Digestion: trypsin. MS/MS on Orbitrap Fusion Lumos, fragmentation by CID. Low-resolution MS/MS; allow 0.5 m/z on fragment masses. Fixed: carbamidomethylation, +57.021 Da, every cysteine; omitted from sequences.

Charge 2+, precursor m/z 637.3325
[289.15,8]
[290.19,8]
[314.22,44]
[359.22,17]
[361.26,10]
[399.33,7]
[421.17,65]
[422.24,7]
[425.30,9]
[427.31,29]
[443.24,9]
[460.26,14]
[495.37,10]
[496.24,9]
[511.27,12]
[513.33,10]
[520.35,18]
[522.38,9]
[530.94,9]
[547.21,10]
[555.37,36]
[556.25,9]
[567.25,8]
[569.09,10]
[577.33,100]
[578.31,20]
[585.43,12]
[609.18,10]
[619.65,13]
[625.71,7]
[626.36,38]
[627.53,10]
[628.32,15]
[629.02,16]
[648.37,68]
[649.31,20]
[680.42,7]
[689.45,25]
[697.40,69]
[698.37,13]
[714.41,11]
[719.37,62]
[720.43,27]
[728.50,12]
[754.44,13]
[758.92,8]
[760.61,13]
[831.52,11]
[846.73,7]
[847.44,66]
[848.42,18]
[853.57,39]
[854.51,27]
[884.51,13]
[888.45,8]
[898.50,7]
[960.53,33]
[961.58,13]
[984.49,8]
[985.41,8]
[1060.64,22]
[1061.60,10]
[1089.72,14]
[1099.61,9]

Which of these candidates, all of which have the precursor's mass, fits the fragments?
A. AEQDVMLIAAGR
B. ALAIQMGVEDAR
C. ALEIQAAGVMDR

C.

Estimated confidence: 0.99
Assigned peaks: 577.33 (y5); 697.40 (b7); 648.37 (y6); 847.44 (y8); 421.17 (y3); 719.37 (y7); 314.22 (b3); 853.57 (b9); 626.36 (b6); 555.37 (b5); 960.53 (y9); 427.31 (b4); 720.43 (y7 iso1); 854.51 (b9 iso1); 649.31 (y6 iso1); 578.31 (y5 iso1); 520.35 (y4); 848.42 (y8 iso1); 628.32 (precursor-H2O^2+); 1089.72 (y10); 698.37 (b7 iso1); 754.44 (b8); 961.58 (y9 iso1); 627.53 (b6 iso1); 556.25 (b5 iso1); 1099.61 (b11); 984.49 (b10); 290.19 (y2); 680.42 (b7-NH3); 422.24 (y3 iso1); 399.33 (a4)